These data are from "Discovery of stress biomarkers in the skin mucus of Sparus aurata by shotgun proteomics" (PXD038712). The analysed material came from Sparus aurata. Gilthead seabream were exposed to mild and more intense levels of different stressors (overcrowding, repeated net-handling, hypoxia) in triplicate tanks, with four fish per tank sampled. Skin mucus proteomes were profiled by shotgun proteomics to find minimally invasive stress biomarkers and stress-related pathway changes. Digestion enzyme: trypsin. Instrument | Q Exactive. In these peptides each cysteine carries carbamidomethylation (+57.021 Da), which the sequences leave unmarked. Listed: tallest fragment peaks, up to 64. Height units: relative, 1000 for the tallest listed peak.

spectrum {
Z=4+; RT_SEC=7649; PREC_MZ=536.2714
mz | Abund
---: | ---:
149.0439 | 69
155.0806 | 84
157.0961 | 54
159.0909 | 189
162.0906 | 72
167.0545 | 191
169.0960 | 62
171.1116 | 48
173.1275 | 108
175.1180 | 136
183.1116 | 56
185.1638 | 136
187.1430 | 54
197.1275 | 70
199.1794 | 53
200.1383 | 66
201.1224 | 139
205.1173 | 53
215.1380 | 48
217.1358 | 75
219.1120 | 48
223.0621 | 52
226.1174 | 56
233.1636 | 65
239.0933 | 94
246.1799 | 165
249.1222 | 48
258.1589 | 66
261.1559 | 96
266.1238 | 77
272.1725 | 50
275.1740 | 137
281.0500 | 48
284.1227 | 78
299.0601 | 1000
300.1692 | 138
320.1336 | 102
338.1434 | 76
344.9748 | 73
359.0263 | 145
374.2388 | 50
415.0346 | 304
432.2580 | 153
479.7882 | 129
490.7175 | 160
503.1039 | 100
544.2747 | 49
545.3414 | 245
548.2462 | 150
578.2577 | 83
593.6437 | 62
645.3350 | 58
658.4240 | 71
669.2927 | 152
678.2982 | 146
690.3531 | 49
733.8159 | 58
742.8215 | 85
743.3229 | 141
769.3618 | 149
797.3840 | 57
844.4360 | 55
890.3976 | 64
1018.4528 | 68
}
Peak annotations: y2 +VK = 246.1799, y3 +W = 432.2580, y4 +L = 545.3414, y5 +I = 658.4240, b3 +EAH = 338.1434, b11²⁺ = 678.2982, b12²⁺ +E = 742.8215, b3-H2O = 320.1336, b8-H2O²⁺ = 490.7175, b11-H2O²⁺ = 669.2927, b12-H2O²⁺ = 733.8159, imm. W = 159.0909, b12²⁺ isotope = 743.3229
Interpretation: EAHQFNRDLEDEILWVK
Certainty: fairly confident, 90%
Competing matches: none close
Molecular formula: C96H144N26O30
Mass error: +1.1 ppm
Bond coverage: 6 of 16
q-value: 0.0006
Precursor neutral mass: 2141.056 Da
Residues the ladder does not order: E1-H3, Q4-D11, V16-K17